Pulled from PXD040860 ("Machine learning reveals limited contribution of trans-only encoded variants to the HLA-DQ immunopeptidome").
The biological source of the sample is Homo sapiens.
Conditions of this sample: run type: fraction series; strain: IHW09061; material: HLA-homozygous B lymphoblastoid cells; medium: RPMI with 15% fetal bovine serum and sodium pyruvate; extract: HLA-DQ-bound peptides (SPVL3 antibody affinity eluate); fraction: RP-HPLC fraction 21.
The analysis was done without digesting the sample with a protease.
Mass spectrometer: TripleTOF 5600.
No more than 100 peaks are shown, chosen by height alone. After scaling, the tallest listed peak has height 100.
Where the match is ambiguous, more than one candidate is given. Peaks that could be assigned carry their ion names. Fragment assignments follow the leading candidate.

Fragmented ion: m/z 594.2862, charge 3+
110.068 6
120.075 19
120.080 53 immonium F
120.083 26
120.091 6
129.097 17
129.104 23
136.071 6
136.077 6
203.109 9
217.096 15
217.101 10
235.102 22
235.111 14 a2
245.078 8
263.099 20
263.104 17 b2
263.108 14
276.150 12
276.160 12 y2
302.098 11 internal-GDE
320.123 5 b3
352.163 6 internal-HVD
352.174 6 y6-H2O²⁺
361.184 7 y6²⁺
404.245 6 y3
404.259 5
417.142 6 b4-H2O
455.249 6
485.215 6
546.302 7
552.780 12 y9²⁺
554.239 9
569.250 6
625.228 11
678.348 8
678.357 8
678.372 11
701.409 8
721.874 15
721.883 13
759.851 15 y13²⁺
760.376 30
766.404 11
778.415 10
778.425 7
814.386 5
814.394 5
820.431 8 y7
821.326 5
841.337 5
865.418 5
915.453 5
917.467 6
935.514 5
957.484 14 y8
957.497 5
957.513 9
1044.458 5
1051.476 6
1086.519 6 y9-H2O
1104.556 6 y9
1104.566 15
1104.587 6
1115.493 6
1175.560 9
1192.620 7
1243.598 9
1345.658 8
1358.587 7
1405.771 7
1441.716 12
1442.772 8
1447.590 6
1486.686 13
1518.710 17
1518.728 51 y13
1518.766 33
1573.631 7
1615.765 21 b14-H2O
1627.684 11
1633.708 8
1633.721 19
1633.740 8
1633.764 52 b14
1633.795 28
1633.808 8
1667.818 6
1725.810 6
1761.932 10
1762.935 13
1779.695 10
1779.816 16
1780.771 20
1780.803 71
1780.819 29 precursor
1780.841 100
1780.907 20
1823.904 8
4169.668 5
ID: FDGDEIFHVDMAKKE - 99%
PTMs: none
Formula: C79H117N19O26S
Matched intensity: 26%
Protein's organism: Homo sapiens
Residues the ladder does not order: F1-D2, D4-I6, D10-A12